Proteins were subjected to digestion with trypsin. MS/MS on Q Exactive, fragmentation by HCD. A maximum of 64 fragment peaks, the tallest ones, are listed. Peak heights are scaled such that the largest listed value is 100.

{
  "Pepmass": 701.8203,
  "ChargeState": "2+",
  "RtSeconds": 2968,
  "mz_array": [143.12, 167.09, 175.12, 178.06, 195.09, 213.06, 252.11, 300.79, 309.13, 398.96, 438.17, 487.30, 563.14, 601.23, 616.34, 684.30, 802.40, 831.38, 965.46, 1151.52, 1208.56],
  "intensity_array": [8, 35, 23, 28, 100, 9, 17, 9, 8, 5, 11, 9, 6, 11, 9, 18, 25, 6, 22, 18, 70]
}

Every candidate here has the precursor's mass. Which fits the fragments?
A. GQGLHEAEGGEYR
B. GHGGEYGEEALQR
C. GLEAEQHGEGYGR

Answer: B
Series b and y, matched ions: 1 for A, 12 for B and 1 for C.

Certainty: high
Marked peaks: b2+ at 195.09, y11+ at 1208.56, a2+ at 167.09, y7+ at 802.40, y1+ at 175.12, y8+ at 965.46, y10+ at 1151.52, b3+ at 252.11, b5+ at 438.17, b6+ at 601.23, y4+ at 487.30, y5+ at 616.34, b4+ at 309.13